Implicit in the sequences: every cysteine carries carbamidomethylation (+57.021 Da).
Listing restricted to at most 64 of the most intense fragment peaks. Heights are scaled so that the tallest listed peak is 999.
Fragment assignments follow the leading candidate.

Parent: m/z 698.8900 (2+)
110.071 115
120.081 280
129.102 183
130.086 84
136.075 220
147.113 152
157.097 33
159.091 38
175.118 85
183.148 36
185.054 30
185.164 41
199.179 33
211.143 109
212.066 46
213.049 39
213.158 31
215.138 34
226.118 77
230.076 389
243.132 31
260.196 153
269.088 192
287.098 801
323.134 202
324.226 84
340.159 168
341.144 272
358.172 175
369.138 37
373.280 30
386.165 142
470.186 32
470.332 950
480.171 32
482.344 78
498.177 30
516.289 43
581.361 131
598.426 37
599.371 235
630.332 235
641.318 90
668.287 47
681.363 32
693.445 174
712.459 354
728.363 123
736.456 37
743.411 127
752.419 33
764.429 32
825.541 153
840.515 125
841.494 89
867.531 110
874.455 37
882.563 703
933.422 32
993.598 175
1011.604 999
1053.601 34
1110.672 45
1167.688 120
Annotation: 147.113: y1 +K, 260.196: y2 +L, 373.280: y3 +L, 470.332: y4 +P, 599.371: y5 +E, 712.459: y6 +I, 825.541: y7 +L, 882.563: y8 +G, 1011.604: y9 +E, 1110.672: y10 +V, 1167.688: y11 +G, 230.076: b2 +DN, 287.098: b3 +G, 386.165: b4 +V, 129.102: y1-H2O, 130.086: y1-NH3, 581.361: y5-H2O, 993.598: y9-H2O, 212.066: b2-H2O, 213.049: b2-NH3, 269.088: b3-H2O, 369.138: b4-NH3, 498.177: b5-NH3, 668.287: b7-NH3, 358.172: a4, 157.097: internal GV, 183.148: internal PL-CO, 211.143: internal PL, 215.138: internal IE-CO, 243.132: internal IE, 324.226: internal PLL
Best hit: DNGVEGLIEPLLK
Chance of being right: 0.99
Mass error: +3.2 ppm
Bond coverage: 11 of 12

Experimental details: The sample was taken from Homo sapiens. Spectra were acquired by HCD fragmentation.